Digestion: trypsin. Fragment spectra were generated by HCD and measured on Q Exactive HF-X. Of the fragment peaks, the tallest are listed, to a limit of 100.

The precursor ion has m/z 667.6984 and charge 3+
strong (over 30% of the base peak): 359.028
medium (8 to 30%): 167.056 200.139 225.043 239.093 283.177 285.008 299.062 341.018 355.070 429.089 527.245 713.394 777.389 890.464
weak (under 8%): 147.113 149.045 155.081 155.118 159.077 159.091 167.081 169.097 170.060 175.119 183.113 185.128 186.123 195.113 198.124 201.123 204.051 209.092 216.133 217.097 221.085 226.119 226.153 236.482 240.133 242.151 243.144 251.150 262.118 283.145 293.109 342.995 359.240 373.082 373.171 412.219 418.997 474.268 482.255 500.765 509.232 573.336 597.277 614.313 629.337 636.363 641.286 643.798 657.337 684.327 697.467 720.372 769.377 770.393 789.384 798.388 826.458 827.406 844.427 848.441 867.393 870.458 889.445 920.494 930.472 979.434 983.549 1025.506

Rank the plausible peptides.
SGLDQIKGALQLGM[+15.9949]VDIAR
Estimated probability: 99%

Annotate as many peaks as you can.
  175.119 y1
  240.133 b3-H2O
  359.240 y3
  373.171 b4
  474.268 y4
  500.765 y9-H2O++
  573.336 y5
  597.277 b6-NH3
  614.313 b6
  713.394 y7-CH4SO
  720.372 y6
  777.389 y7
  870.458 b9
  890.464 y8
  920.494 y17-NH3++
  983.549 b10